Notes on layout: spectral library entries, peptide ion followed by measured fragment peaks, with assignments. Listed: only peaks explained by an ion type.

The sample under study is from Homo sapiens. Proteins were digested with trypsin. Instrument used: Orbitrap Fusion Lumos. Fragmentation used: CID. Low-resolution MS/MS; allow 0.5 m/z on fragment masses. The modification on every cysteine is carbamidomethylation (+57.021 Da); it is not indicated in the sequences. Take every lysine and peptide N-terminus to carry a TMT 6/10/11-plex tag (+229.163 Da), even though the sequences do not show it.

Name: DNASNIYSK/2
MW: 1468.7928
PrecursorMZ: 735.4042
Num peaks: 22
345.3 9 b1
376.4 7 y1
431.3 2 a2
459.4 7 b2
463.4 13 y2
502.4 5 a3
530.4 8 b3
617.4 8 b4
626.5 22 y3
703.5 100 a5
713.6 4 b5-H2O
726.8 35 precursor-H2O^2+
739.6 2 y4
816.5 4 a6
844.5 14 b6
853.6 7 y5
854.5 1 y5 isotope
940.6 12 y6
1007.6 10 b7
1011.7 7 y7
1094.7 6 b8
1125.7 13 y8
Estimated confidence: 0.99

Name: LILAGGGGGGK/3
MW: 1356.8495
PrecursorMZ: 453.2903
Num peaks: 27
245.7 3 y3^2+
274.2 10 y4^2+
302.7 12 y5^2+
331.3 6 y6^2+
349.3 4 b5^2+
359.8 8 y7^2+
376.3 16 y1
377.8 17 b6^2+
395.3 2 y8^2+
406.4 47 b7^2+
425.9 2 b8-H2O^2+
433.4 43 y2
434.8 100 b8^2+
447.3 46 precursor-H2O^3+
463.4 29 b9^2+
490.4 43 y3
491.8 28 b10^2+
547.4 13 y4
548.4 1 y4 isotope
569.5 4 b3
604.4 2 y5
640.5 9 b4
697.5 6 b5
754.6 9 b6
755.6 1 b6 isotope
811.6 7 b7
812.5 1 b7 isotope
Estimated confidence: 0.99